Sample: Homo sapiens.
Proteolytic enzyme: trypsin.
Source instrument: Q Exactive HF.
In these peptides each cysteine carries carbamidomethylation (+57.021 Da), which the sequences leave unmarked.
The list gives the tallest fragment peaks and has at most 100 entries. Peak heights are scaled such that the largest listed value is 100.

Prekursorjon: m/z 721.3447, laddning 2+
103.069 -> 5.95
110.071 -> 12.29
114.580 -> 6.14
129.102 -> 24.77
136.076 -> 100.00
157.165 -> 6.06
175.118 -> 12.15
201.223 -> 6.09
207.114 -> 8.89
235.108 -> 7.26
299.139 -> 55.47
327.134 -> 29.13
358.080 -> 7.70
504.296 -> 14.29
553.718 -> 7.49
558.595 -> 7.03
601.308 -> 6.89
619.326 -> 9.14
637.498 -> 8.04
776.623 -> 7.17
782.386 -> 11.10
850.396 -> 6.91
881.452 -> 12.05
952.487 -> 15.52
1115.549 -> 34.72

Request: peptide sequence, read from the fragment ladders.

A neutral mass of 1440.675 Da follows from the precursor at m/z 721.3447 with charge 2+.

y series, reading in from the C-terminus, initial value water plus a proton (19.018):
y1 175.118: +156.100 = R
y? 504.296: +329.178 = an unassigned stretch
y? 619.326: +115.030 = D
y? 782.386: +163.060 = Y
y? 881.452: +99.066 = V
y? 952.487: +71.035 = A
y? 1115.549: +163.062 = Y
Step from the last y ion to MH+: 326.13 = maybe Y + Y

Result: (326.13 Da)YAVYD(329.178 Da)R, incomplete where a mass is shown.

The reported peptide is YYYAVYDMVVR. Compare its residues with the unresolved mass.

Gap 326.13 -> YY (326.127)
Gap 329.178 -> MVV (329.177)
Total: 1440.675 Da calculated, 1440.675 Da from the precursor.

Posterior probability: 99%
Fragment assignments: 175.12 y1, 504.30 y4, 619.33 y5, 782.39 y6, 881.45 y7, 952.49 y8, 1115.55 y9, 327.13 b2, 601.31 y5-H2O, 299.14 a2, 207.11 int YA-CO, 235.11 int YA, 136.08 immonium Y